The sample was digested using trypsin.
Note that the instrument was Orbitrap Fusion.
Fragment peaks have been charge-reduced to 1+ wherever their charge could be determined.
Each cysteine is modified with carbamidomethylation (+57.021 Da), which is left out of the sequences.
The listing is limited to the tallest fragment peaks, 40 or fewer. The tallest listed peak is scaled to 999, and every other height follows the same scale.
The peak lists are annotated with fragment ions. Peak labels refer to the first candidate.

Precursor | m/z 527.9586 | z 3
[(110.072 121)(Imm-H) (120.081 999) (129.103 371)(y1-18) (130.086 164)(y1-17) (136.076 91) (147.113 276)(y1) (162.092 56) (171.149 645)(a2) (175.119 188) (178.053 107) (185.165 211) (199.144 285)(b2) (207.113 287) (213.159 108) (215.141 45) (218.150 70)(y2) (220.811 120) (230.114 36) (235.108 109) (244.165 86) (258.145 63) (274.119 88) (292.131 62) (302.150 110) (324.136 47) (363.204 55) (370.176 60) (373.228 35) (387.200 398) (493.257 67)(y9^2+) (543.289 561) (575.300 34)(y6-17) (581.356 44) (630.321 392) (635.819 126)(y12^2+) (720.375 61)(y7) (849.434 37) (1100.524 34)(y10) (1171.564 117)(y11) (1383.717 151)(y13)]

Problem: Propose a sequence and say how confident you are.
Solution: VVIVADHQQTATTAK
Certainty: 99%